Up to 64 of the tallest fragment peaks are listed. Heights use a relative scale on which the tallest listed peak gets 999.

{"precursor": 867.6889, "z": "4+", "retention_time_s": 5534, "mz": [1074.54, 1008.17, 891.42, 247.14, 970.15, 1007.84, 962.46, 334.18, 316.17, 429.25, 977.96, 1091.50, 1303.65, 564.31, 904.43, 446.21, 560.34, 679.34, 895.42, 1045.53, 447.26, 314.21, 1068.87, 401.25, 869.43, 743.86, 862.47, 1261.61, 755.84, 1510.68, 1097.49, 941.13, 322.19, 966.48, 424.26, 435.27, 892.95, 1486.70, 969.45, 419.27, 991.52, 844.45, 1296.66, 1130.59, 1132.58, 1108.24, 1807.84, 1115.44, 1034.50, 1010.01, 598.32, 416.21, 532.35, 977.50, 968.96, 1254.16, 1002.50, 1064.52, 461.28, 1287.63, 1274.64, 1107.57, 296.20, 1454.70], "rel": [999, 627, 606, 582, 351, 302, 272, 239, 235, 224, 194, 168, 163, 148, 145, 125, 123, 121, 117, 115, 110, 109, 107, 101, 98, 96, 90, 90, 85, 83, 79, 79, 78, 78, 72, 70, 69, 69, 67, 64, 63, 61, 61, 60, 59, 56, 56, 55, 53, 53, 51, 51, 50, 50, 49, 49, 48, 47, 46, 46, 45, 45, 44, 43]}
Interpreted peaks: none made
Putative peptide: not identified
Neutral mass: 3466.726 Da

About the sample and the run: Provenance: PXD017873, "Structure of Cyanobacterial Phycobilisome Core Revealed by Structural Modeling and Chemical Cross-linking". Sample from Synechocystis sp. PCC 6803 substr. GT-S. Digestion was done with trypsin. Data were collected on Q Exactive HF.